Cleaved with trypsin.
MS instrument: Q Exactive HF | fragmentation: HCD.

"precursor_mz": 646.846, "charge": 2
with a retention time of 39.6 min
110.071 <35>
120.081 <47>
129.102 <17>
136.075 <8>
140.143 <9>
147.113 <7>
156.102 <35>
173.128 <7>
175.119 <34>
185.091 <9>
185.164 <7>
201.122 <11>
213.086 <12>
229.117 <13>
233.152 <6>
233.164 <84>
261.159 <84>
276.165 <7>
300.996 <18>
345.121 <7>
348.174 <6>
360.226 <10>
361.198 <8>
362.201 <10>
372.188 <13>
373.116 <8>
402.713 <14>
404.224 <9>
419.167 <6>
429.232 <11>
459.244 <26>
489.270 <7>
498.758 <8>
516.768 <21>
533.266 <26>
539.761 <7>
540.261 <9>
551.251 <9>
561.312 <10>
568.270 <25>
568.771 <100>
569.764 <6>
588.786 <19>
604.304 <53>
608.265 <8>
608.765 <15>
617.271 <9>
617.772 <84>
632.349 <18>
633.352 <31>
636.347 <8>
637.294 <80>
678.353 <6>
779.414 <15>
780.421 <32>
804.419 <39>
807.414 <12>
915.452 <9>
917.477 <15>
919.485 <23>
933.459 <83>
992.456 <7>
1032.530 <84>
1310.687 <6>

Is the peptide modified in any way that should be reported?
Yes, it carries lactylation on K5.

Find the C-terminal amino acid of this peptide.
Residue: arginine (R).

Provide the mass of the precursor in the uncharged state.
1291.677 Da. Working: subtract the proton mass 1.00728 from the m/z, then multiply by 2.

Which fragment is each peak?
* 120.081 = imm(F)
* 175.119 = y1
* 201.122 = internal VE-CO
* 229.117 = internal VE
* 233.164 = a2
* 261.159 = b2
* 276.165 = y2
* 360.226 = b3
* 402.713 = y6^2+
* 404.224 = y3
* 429.232 = internal VEK(+72.02)
* 489.270 = b4
* 516.768 = y8^2+
* 533.266 = y4
* 604.304 = y5
* 804.419 = y6
* 915.452 = y7-H2O
* 933.459 = y7
* 1032.530 = y8

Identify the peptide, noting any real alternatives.
FLVEK(+72.02)AEQTR (confidence 0.90)

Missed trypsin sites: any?
Zero missed sites.

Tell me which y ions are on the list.
y1, y2, y3, y4, y5, y6, y7 and y8.

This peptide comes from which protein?
Prohibitin (LOC113205089, A0A6J1S6Q0, Frankliniella occidentalis), residues 197 to 206.

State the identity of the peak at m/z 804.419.
The peak at m/z 804.419 belongs to y6, i.e. the last 6 residues (KAEQTR), charge 1+.